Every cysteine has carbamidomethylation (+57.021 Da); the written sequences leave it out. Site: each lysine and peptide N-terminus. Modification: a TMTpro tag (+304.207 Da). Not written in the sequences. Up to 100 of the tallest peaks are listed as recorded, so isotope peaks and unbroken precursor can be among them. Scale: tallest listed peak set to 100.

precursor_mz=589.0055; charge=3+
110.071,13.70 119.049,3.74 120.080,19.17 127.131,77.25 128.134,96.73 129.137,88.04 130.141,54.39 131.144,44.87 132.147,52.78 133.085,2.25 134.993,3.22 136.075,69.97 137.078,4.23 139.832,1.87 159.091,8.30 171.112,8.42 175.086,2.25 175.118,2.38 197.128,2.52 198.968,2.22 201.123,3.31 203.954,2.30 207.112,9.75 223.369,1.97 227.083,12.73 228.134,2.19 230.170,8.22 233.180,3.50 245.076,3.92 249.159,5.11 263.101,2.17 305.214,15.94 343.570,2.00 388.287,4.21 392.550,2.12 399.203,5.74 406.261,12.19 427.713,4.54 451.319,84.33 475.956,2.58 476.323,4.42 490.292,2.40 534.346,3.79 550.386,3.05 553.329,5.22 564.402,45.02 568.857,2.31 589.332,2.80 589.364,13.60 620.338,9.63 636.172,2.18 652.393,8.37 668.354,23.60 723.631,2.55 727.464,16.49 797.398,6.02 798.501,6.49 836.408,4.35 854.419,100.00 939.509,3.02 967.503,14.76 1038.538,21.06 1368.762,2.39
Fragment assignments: 451.319: y1 +K, 564.402: y2 +L, 727.464: y3 +Y, 798.501: y4 +A, 406.261: b1 +T, 553.329: b2 +F, 668.354: b3 +D, 797.398: b4 +E, 854.419: b5 +G, 967.503: b6 +L, 1038.538: b7 +A, 836.408: b5-H2O, 939.509: a6, 171.112: internal-GL, 245.076: internal-DE, 263.101: internal-FD, 120.080: immonium F, 136.075: immonium Y, 305.214: tag ion, 127.131: tag reporter, 128.134: tag reporter, 129.137: tag reporter, 130.141: tag reporter, 131.144: tag reporter, 132.147: tag reporter, 137.078: immonium Y isotope
Rank 1: TFDEGLAYLK
Certainty: high
Other candidates: none
PTMs: only the fixed ones
Formula: C70[13C]14H131N13[15N]4O23
Monoisotopic mass: 1763.9955 Da
Precursor mass error: -0.5 ppm
Share of listed intensity explained: 84%
Backbone bonds with an ion: 9 of 9
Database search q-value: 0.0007
Precursor neutral mass: 1763.995 Da
Residues whose order the peaks leave open: none

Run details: Cleaved with trypsin. What were the spectra measured on? Orbitrap Exploris 480. Where isotope peaks gave a fragment's charge, it was converted to its singly charged m/z.